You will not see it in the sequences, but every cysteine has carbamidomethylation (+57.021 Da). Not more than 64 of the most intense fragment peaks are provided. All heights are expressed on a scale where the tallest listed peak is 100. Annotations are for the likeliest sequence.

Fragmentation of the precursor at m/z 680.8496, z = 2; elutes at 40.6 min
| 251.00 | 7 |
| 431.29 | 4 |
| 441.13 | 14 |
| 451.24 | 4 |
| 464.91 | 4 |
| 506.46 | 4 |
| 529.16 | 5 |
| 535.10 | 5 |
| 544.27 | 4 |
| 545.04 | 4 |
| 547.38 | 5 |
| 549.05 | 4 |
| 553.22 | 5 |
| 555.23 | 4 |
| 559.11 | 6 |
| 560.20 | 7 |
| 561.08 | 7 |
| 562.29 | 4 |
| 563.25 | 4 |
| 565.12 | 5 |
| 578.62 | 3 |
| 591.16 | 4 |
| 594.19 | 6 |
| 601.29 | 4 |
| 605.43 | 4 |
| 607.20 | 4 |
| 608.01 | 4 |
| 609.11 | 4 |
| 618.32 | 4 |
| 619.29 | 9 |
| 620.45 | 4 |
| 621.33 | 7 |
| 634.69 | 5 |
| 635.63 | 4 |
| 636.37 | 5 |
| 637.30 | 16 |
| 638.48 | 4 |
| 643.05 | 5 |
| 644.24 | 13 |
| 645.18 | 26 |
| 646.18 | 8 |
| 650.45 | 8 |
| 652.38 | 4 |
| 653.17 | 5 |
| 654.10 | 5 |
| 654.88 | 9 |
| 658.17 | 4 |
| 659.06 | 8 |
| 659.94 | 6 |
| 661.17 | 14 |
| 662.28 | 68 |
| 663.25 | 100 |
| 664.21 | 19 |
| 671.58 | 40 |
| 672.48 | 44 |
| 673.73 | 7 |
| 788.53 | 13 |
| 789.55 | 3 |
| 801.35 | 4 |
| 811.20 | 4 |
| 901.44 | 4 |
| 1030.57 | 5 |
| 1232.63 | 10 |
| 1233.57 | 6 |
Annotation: 788.53 y7 | 901.44 y8 | 1030.57 y9 | 1232.63 y11 | 801.35 b7 | 555.23 b5-18 | 671.58 precursor-18^2 | 789.55 y7 isotope | 1233.57 y11 isotope
Candidate: KSDEIVEGENLK (confident, 99%)
Modified residues: none
Chemical formula: C57H97N15O23
Monoisotopic mass: 1359.6882 Da
Cleavages seen: 5 of 11
Organism: Borreliella burgdorferi
Order taken from the database: S2-D3, V6-E7, G8-K12

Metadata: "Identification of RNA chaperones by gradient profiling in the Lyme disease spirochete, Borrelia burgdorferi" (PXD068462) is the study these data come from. The sample is from Borreliella burgdorferi. Experimental condition: run type: fraction series; strain: B31-5A4; material: cell lysate; medium: BSK-II medium; extract: glycerol gradient 10-40% fraction; fraction: fraction 5. Proteins were subjected to digestion with trypsin. Fragmentation: CID; instrument: LTQ Orbitrap Velos. Fragment masses are of low resolution, good to about 0.5 m/z.